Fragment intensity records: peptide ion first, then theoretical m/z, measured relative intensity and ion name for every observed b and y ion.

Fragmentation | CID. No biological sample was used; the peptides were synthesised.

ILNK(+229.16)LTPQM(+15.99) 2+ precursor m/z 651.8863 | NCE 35
294.112 10 y2
391.165 699 y3
456.808 20 b6²⁺
492.212 140 y4
505.334 80 b7²⁺
538.802 50 y7²⁺
569.363 509 b8²⁺
595.344 20 y8²⁺
605.296 40 y5
698.476 40 b4
811.560 170 b5
912.608 999 b6
962.554 10 y6
1009.661 10 b7
1137.719 30 b8

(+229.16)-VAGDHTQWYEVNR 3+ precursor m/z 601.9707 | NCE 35
175.119 20 y1
194.619 10 y3²⁺
259.140 10 y4²⁺
289.162 80 y2
329.239 30 b1
355.195 390 b5²⁺
388.230 360 y3
400.276 50 b2
405.719 809 b6²⁺
433.711 280 y6²⁺
457.297 40 b3
469.748 709 b7²⁺
497.741 60 y7²⁺
517.273 360 y4
548.265 390 y8²⁺
562.788 709 b8²⁺
572.324 909 b4
616.794 40 y9²⁺
644.320 200 b9²⁺
674.307 10 y10²⁺
680.336 859 y5
702.818 10 y11²⁺
709.383 759 b5
738.337 70 y12²⁺
758.375 150 b11²⁺
810.431 90 b6
815.397 180 b12²⁺
866.416 999 y6
938.489 40 b7
994.474 390 y7
1095.522 190 y8
1124.569 10 b8

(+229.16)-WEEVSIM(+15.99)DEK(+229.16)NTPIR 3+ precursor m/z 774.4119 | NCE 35
479.306 250 y6²⁺
543.827 999 y7²⁺
674.335 500 b3
968.990 250 b12²⁺
1074.058 250 b14²⁺
1235.582 250 b8

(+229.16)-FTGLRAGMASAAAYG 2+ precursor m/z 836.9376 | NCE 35
377.239 40 b1
478.286 20 b2
513.245 10 y11²⁺
532.300 20 b8²⁺
535.308 30 b3
539.246 10 y6
567.818 30 b9²⁺
598.298 40 y13²⁺
610.283 20 y7
611.334 90 b10²⁺
646.853 280 b11²⁺
648.392 70 b4
682.371 649 b12²⁺
717.890 999 b13²⁺
741.324 80 y8
798.345 40 y9
799.422 529 b14²⁺
804.493 569 b5
869.382 10 y10
875.530 20 b6
932.552 20 b7
1025.483 20 y11
1063.592 30 b8
1134.629 20 b9
1138.567 20 y12
1195.589 30 y13
1221.661 20 b10
1292.698 30 b11
1296.636 50 y14
1363.735 30 b12
1434.772 50 b13

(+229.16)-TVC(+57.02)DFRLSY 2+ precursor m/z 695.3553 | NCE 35
269.113 10 y2
331.218 50 b1
400.701 10 y6²⁺
430.286 50 b2
504.760 100 b6²⁺
538.298 20 y4
561.302 40 b7²⁺
590.317 80 b3
604.818 100 b8²⁺
685.367 849 y5
705.344 999 b4
800.394 10 y6
852.412 30 b5
960.424 30 y7
1059.493 40 y8

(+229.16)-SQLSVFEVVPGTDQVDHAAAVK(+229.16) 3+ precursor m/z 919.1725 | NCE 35
317.202 20 b1
344.731 30 y5²⁺
376.276 290 y1
413.261 70 y6²⁺
445.261 70 b2
470.774 50 y7²⁺
475.344 120 y2
520.309 10 y8²⁺
546.381 140 y3
558.345 60 b3
584.338 100 y9²⁺
617.418 310 y4
641.851 40 y10²⁺
645.377 80 b4
688.456 220 y5
692.375 70 y11²⁺
720.886 30 y12²⁺
744.445 290 b5
769.412 999 y13²⁺
818.946 180 y14²⁺
825.514 160 y6
868.481 180 y15²⁺
891.514 310 b6
933.002 40 y16²⁺
940.541 140 y7
1006.536 70 y17²⁺
1020.556 300 b7
1034.531 140 b17²⁺
1039.610 60 y8
1056.070 70 y18²⁺
1070.050 260 b18²⁺
1099.586 30 y19²⁺
1105.568 160 b19²⁺
1119.625 280 b8
1141.087 140 b20²⁺
1156.128 40 y20²⁺
1167.668 50 y9
1190.621 310 b21²⁺
1218.693 539 b9
1220.158 120 y21²⁺
1282.695 40 y10
1315.746 20 b10
1372.767 20 b11
1440.764 20 y12
1537.817 210 y13
1588.842 50 b13
1636.886 10 y14
1815.969 20 b15
1930.996 10 b16

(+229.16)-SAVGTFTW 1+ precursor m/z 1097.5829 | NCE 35
317.202 40 b1
388.239 200 b2
487.308 350 b3
544.329 220 b4
645.377 450 b5
710.351 20 y6
781.388 20 y7
792.445 669 b6
893.493 999 b7

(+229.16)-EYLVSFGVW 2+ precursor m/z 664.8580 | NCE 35
205.097 238 y1
304.166 95 y2
361.187 95 y3
508.255 143 y4
595.287 428 y5
635.360 95 b3
734.429 619 b4
821.461 238 b5
968.529 285 b6
1025.551 666 b7
1124.619 999 b8

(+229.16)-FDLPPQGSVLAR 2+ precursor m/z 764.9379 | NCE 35
377.239 80 b1
462.767 60 y9²⁺
492.266 999 b2
545.341 10 y5
576.822 80 y11²⁺
602.362 70 y6
605.350 390 b3
702.402 70 b4
730.421 40 y7
799.455 20 b5
827.473 100 y8
924.526 679 y9
927.514 40 b6
984.535 20 b7
1037.610 599 y10
1071.567 10 b8
1152.637 110 y11
1170.636 30 b9
1283.720 20 b10
1354.757 40 b11

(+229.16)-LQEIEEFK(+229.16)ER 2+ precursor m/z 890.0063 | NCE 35
343.254 444 b1
469.269 28 y5²⁺
471.313 389 b2
590.332 111 y7²⁺
600.355 943 b3
654.854 28 y8²⁺
661.419 222 y3
713.440 444 b4
718.883 111 y9²⁺
738.429 83 b8²⁺
802.950 888 b9²⁺
808.488 999 y4
842.482 833 b5
937.530 833 y5
971.525 721 b6
1066.573 583 y6
1118.593 139 b7
1179.657 749 y7
1308.700 444 y8
1436.758 638 y9
1475.851 111 b8
1604.894 694 b9

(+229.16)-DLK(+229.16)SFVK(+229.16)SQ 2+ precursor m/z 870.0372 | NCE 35
345.197 100 b1
345.721 20 y4²⁺
458.281 30 b2
574.858 30 b6²⁺
591.366 80 y3
641.400 50 y7²⁺
690.435 70 y4
697.942 999 y8²⁺
753.487 360 b7²⁺
797.003 340 b8²⁺
815.539 130 b3
837.503 290 y5
902.571 40 b4
924.535 110 y6
1049.640 40 b5
1148.708 90 b6
1281.793 40 y7
1394.877 90 y8

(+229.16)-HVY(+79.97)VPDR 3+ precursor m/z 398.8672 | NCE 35
175.119 170 y1
184.118 20 b1²⁺
194.103 30 y3²⁺
233.652 20 b2²⁺
243.637 10 y4²⁺
290.146 20 y2
355.167 999 b3²⁺
367.229 390 b1
387.199 420 y3
404.701 100 b4²⁺
414.686 330 y6²⁺
466.298 100 b2
486.267 180 y4
510.741 110 b6²⁺
709.327 60 b3
729.297 130 y5
808.396 70 b4